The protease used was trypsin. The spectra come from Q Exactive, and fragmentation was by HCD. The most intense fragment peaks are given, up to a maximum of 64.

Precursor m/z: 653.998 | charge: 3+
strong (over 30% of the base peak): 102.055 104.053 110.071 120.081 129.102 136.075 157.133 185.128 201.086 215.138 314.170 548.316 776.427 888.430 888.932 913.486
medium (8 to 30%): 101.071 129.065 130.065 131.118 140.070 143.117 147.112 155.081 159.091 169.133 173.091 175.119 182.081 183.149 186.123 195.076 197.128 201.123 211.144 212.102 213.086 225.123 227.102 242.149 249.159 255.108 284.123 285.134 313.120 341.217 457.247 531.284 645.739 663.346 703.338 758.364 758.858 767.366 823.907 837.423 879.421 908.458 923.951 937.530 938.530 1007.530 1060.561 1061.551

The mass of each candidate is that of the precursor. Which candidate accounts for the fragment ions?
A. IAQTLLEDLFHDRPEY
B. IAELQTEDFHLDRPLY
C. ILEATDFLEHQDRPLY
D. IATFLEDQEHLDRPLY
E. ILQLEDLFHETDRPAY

The answer is B. Ion types: b and y; matched: 4 for A, 14 for B, 5 for C, 9 for D and 2 for E.

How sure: 99%
Assignments:
imm(Q)	101.071
imm(E)	102.055
imm(H)	110.071
imm(F)	120.081
imm(Y)	136.075
a2	157.133
int(AE-CO)	173.091
y1	182.081
int(PL-CO)	183.149
b2	185.128
int(AE)	201.086
int(PL)	211.144
int(LQ)	242.149
int(FH)	285.134
b3	314.170
y7^2+	457.247
y4	548.316
y5	663.346
y11^2+	703.338
y12-H2O^2+	758.364
y12-NH3^2+	758.858
y12^2+	767.366
y6	776.427
y13^2+	823.907
y14-H2O^2+	879.421
y14^2+	888.430
y14^2+ isotope	888.932
y7	913.486
y15^2+	923.951
y8	1060.561